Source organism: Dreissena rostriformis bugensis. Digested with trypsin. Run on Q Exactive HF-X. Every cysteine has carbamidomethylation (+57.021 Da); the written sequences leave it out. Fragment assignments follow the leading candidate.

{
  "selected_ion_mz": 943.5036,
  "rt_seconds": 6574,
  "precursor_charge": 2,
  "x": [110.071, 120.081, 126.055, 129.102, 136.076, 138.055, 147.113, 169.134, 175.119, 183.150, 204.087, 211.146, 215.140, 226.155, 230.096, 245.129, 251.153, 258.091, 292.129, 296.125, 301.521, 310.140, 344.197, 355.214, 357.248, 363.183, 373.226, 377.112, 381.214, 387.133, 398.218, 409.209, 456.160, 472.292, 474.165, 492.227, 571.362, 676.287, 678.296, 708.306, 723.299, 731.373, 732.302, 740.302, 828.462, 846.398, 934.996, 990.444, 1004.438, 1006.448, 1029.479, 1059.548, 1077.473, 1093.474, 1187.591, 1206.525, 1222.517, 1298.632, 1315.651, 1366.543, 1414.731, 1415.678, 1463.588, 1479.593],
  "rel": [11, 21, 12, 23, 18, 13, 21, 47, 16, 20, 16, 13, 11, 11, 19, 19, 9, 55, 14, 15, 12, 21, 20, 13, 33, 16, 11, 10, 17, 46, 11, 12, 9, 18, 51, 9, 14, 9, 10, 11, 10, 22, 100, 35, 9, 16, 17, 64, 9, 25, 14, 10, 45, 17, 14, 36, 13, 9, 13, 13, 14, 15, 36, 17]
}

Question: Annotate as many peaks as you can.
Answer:
147.11,y(1) +K
357.25,y(3) +PI
731.37,y(7)
846.40,y(8) +D
1187.59,y(11) +EVI
1315.65,y(12) +Q
1414.73,y(13) +V
226.16,b(2) +KP
373.23,b(3) +F
472.29,b(4) +V
571.36,b(5) +V
828.46,b(7) +QE
129.10,y(1)-H2O
1298.63,y(12)-NH3
355.21,b(3)-H2O
935.00,p-NH3²⁺
120.08,F immonium

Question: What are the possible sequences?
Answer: KPFVVQEVIDMGGEPIK [near certain]

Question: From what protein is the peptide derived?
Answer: Amylase (amylase, A0A0M7B3F1), residues 19 to 35; number of other genes with the same peptide: 2.

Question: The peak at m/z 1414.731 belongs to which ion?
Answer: That's y(13) at m/z 1414.731, in other words the last 13 residues (VQEVIDMGGEPIK), charge 1+.

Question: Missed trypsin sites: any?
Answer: None present.

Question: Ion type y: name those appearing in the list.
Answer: y1, y3, y7, y8, y11, y12 and y13.